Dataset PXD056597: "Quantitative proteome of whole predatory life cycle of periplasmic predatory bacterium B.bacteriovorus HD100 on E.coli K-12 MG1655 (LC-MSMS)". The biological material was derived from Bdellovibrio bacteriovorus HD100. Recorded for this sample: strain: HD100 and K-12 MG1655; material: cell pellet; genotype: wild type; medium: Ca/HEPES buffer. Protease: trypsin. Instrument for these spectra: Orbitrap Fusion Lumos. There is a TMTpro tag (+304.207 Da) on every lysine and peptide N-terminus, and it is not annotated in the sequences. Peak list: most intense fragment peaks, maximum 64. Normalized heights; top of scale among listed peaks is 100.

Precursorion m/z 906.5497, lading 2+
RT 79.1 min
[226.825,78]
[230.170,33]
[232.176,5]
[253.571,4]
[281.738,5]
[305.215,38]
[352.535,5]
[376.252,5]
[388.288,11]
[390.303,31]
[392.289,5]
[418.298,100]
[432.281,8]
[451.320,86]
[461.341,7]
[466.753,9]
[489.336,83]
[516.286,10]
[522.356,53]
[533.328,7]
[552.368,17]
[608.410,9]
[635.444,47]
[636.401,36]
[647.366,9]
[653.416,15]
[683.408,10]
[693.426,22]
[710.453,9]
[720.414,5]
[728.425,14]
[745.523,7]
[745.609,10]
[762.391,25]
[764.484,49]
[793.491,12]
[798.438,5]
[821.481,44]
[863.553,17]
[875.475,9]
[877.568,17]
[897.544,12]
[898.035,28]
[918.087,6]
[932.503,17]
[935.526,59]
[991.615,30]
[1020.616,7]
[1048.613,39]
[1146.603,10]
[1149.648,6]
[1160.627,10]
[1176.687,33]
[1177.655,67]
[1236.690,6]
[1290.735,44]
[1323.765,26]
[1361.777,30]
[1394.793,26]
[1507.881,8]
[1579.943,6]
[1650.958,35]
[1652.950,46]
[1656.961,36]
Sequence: LAFGQNIELAK
Reliability: 0.99
Not ruled out: n/a
Modified residues: only the fixed ones | Formula: C71[13C]14H140N16[15N]4O22 | Calculated monoisotopic mass: 1811.0802 Da | Backbone bonds with an ion: 10 of 10 | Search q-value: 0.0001 | From protein: Mechanosensitive ion channel MscS domain-containing protein (Bd2063, Q6MLE8) | Taxon: Bdellovibrio bacteriovorus | Observed mass: 1811.085 Da | Residues the ladder does not order: none
Peaks accounted for: 305.22 (intact tag); 390.30 (a1); 418.30 (b1); 451.32 (y1); 461.34 (a2); 489.34 (b2); 522.36 (y2); 608.41 (a3); 635.44 (y3); 636.40 (b3); 693.43 (b4); 764.48 (y4); 793.49 (a5); 821.48 (b5); 877.57 (y5); 897.54 (parent-H2O++); 898.04 (parent-NH3++); 935.53 (b6); 991.62 (y6); 1020.62 (a7); 1048.61 (b7); 1160.63 (b8-NH3); 1176.69 (y8); 1177.66 (b8); 1290.74 (b9); 1323.77 (y9); 1361.78 (b10); 1394.79 (y10)